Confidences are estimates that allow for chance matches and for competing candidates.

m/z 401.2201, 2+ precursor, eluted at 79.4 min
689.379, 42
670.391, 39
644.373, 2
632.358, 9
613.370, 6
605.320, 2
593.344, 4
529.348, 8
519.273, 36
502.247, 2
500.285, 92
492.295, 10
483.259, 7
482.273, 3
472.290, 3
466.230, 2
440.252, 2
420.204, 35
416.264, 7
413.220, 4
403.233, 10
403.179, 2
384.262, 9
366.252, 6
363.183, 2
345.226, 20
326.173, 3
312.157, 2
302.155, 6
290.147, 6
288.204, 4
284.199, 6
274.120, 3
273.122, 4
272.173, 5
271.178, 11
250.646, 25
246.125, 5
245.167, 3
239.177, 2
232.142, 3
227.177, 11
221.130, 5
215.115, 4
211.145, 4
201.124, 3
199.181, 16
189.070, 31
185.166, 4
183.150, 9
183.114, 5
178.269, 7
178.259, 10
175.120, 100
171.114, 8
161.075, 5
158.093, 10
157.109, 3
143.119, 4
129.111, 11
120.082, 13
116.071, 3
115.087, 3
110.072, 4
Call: MGLPIDR - almost certain, 99%
Chemical formula: C34H60N10O10S; Calculated monoisotopic mass: 800.4215 Da; Precursor error: +5.2 ppm; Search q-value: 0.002; Protein: Threonine synthase (thrC, Q2KBJ6); Residues: 272-278; Neutral mass: 800.426 Da; Residues whose order the peaks leave open: none
Explained peaks: y1 = 175.120 | y2 = 290.147 | y3 = 403.233 | y4 = 500.285 | y4^2 = 250.646 | y5 = 613.370 | y6 = 670.391 | b2 = 189.070 | b3 = 302.155 | y1-H2O = 157.109 | y1-NH3 = 158.093 | y2-NH3 = 273.122 | y4-H2O = 482.273 | y4-NH3 = 483.259 | a2 = 161.075 | internal LP-CO = 183.150 | internal LP = 211.145 | internal PID = 326.173
Likely also present: IGIVGMGR (2+, m/z 401.74): b2 = 171.114 | y2 = 232.142 | b3 = 284.199 | y3 = 363.183 | y4 = 420.204 | y5 = 519.273 | y6 = 632.358 | y7 = 689.379

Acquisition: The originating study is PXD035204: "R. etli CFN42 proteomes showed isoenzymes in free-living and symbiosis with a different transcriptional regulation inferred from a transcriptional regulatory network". Source organism: Rhizobium etli CFN 42. Sample details: strain: CFN42; material: bacteroids from root nodules; setting: symbiosis with Phaseolus vulgaris; time: 18 days post-inoculation. Proteins were subjected to digestion with trypsin. Tandem mass spectra were obtained on LTQ by means of HCD fragmentation.